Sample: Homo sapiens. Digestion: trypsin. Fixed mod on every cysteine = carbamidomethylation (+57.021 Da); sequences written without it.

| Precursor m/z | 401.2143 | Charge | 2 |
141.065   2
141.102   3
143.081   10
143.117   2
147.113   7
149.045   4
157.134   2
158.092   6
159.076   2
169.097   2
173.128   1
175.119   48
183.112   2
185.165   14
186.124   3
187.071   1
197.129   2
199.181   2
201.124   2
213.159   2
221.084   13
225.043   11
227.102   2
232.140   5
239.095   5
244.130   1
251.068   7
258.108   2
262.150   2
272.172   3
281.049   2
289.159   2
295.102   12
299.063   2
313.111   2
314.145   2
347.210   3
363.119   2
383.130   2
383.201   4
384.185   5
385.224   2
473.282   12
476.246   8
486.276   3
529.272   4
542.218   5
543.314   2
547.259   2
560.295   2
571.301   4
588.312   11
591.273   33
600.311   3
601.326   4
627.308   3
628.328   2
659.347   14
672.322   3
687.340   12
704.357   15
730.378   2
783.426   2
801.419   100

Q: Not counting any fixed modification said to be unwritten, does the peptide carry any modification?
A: None.

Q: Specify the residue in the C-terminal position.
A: Arginine, R.

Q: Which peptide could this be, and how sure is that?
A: AAADALNR
Confidence: confident, 99%

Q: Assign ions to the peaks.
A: b2 (143.081), y1-NH3 (158.092), y1 (175.119), a3 (186.124), internal AAD (258.108), y2 (289.159), y4 (473.282), y5 (588.312), b7 (627.308), y6 (659.347), y7 (730.378), p (801.419)

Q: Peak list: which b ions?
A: b2 and b7.

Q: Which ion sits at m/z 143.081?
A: The peak at m/z 143.081 comes from b2, that is, the first 2 residues (AA), charge 1+.

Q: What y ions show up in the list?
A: y1, y2, y4, y5, y6 and y7.

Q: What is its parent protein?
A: Microtubule-associated protein 6 (MAP6, Q96JE9), residues 280 to 287.